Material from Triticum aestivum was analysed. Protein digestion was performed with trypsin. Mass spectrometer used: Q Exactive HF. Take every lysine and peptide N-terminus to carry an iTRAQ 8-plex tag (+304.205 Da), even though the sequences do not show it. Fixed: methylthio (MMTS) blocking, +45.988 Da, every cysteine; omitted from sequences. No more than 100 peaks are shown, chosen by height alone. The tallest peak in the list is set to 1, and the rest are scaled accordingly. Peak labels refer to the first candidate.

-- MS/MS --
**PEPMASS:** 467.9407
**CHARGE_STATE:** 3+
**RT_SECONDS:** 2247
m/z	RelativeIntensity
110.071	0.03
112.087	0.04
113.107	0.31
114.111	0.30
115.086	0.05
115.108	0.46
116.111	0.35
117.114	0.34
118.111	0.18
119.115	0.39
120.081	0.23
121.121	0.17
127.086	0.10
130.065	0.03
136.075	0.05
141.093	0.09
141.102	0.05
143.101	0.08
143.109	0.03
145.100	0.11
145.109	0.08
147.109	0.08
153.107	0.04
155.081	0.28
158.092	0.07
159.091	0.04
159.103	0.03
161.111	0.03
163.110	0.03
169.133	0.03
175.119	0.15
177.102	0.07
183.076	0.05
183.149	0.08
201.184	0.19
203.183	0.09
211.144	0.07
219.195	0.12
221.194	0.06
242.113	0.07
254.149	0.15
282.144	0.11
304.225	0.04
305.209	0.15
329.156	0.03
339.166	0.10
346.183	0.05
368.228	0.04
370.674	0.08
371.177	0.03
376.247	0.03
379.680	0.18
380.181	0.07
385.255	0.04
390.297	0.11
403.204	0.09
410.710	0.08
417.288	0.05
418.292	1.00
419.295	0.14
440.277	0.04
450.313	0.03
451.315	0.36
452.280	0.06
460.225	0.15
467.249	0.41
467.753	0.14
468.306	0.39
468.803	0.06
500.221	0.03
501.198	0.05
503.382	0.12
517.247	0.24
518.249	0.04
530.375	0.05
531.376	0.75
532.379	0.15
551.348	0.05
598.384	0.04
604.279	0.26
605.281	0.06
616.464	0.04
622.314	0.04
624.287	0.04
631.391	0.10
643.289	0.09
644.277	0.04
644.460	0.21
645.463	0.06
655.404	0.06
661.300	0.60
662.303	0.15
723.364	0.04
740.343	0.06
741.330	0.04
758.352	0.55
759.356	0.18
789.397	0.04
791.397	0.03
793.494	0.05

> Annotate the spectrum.
- imm. R-17, 112.087
- reporter ion, 113.107
- reporter ion, 114.111
- reporter ion, 115.108
- reporter ion, 116.111
- reporter ion, 117.114
- reporter ion, 118.111
- reporter ion, 119.115
- reporter ion, 121.121
- internal PG-28, 127.086
- internal PG, 155.081
- y1-17, 158.092
- y1, 175.119
- internal LP-28, 183.149
- internal LP, 211.144
- internal PGS, 242.113
- y4-17, 329.156
- y4, 346.183
- y10-18^2, 370.674
- y10-18^2 isotope, 371.177
- y10^2, 379.680
- y10^2 isotope, 380.181
- a1, 390.297
- y5, 403.204
- b1, 418.292
- b1 isotope, 419.295
- y6, 460.225
- y7-17, 500.221
- a2, 503.382
- y7, 517.247
- y7 isotope, 518.249
- b2, 531.376
- b2 isotope, 532.379
- y8, 604.279
- y8 isotope, 605.281
- a3, 616.464
- y9-18, 643.289
- y9-17, 644.277
- b3, 644.460
- b3 isotope, 645.463
- y9, 661.300
- y9 isotope, 662.303
- y10-18, 740.343
- y10-17, 741.330
- y10, 758.352
- y10 isotope, 759.356

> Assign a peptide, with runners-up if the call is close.
LILPGSGGGGGGR 0.99